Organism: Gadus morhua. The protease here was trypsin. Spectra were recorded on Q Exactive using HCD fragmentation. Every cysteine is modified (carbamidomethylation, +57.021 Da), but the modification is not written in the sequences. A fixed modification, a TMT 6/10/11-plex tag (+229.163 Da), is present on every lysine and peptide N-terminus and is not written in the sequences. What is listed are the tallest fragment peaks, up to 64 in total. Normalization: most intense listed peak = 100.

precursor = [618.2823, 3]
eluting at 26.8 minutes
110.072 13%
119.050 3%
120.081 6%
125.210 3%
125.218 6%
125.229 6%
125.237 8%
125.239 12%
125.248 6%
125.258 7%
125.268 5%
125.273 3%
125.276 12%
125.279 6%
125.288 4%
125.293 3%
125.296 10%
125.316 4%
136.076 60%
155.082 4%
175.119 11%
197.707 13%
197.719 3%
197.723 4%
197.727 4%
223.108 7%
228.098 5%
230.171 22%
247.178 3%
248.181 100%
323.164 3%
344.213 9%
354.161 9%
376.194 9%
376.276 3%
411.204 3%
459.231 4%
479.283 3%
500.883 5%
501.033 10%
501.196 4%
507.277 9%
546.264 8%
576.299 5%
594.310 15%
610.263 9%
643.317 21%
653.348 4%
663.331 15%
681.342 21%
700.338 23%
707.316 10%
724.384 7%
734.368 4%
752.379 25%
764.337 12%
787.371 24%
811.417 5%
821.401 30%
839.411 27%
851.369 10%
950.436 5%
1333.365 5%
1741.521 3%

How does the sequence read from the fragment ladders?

The uncharged mass of the precursor at m/z 618.2823 (3+) is 1851.825 Da.

Here is the y series, read from the C-terminus and starting from water plus a proton (19.018):
y1 175.119: +156.101 = R
y(n) 376.194: +201.075 = maybe N + S; order not shown
y(n) 610.263: +234.069 = maybe M(+15.99) + S; order not shown
y(n) 707.316: +97.053 = P
y(n) 764.337: +57.021 = G
y(n) 851.369: +87.032 = S
Beyond the last y ion, up to the whole peptide (MH+): 1001.46 = a gap that this step does not resolve

b ladder (N-terminus first), start = proton (1.007):
b1 344.213: +343.206 = N with the terminal +229.16
b2 507.277: +163.064 = Y
b3 594.310: +87.033 = S
b4 681.342: +87.032 = S
b5 752.379: +71.037 = A
b6 839.411: +87.032 = S

Given the precursor mass, the b ion at 839.411 and the y ion at 851.369 break bonds that are 163.06 apart: Y

Together the steps give NYSSASYSGP[gap 234.069][gap 201.075]R, with each open stretch written as its mass.

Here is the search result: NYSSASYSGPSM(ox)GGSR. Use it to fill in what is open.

234.069 = SM(ox) (calculated 234.067)
201.075 = GGS (calculated 201.075)
The whole peptide comes to 1851.826 Da, against 1851.825 measured.

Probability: 99%
Fragment matches:
y1: 175.119
y4: 376.194
y6: 610.263
y7: 707.316
y7++: 354.161
y8: 764.337
y9: 851.369
b1: 344.213
b2: 507.277
b3: 594.310
b4: 681.342
b5: 752.379
b6: 839.411
y5-CH4SO: 459.231
y6-CH4SO: 546.264
y7-CH4SO: 643.317
y8-CH4SO: 700.338
y9-CH4SO: 787.371
y10-CH4SO: 950.436
b3-H2O: 576.299
b4-H2O: 663.331
b5-H2O: 734.368
b6-H2O: 821.401
a2: 479.283
a4: 653.348
a5: 724.384
a6: 811.417
internal-GP: 155.082
immonium Y: 136.076
whole tag: 230.171